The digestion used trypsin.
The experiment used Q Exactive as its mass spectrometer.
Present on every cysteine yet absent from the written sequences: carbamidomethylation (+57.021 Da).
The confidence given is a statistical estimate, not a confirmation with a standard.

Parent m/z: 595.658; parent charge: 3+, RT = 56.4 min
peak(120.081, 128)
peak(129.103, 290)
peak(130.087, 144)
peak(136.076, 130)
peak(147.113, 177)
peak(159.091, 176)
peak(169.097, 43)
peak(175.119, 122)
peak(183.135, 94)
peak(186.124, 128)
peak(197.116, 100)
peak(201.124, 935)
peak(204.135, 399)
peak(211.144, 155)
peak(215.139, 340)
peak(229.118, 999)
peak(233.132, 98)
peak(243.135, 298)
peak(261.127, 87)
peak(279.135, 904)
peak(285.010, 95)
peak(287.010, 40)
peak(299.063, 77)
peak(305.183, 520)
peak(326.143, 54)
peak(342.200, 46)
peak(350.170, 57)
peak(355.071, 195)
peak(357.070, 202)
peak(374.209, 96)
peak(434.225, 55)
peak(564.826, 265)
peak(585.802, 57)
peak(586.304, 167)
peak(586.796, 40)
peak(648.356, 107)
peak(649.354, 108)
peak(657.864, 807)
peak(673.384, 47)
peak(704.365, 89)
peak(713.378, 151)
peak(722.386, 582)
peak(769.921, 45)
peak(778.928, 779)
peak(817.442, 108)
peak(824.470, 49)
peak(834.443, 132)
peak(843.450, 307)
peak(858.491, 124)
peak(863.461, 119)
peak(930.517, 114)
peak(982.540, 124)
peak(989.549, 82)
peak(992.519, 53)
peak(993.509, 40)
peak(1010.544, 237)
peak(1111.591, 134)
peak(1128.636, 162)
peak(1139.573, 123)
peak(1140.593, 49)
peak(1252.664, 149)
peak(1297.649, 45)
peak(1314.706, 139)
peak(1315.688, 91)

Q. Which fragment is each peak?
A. 129.103 is y(1)-H2O | 130.087 is y(1)-NH3 | 147.113 is y(1) | 159.091 is imm(W) | 186.124 is y(2)-H2O | 201.124 is a(2) | 204.135 is y(2) | 211.144 is internal PL | 215.139 is internal LT | 229.118 is b(2) | 243.135 is internal EI | 305.183 is y(3) | 342.200 is b(3) | 434.225 is y(4) | 564.826 is y(11)(2+) | 648.356 is y(6) | 649.354 is y(12)-NH3(2+) | 657.864 is y(12)(2+) | 713.378 is y(13)-H2O(2+) | 722.386 is y(13)(2+) | 769.921 is y(14)-H2O(2+) | 778.928 is y(14)(2+) | 834.443 is y(15)-H2O(2+) | 843.450 is y(15)(2+) | 858.491 is y(8) | 1128.636 is y(11) | 1314.706 is y(12)

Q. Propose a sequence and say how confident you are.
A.
#1 VEIEWGGRPLTLETGK (99%)

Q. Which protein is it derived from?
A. Polyribonucleotide nucleotidyltransferase (pnp, Q57A96), residues 7 to 22.

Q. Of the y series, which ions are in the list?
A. y1, y2, y3, y4, y6, y8, y11, y12, y13, y14 and y15.

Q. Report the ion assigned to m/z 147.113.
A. The peak at m/z 147.113 is the ion y(1), which here means the last residue (K), charge 1+.

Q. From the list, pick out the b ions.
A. b2 and b3.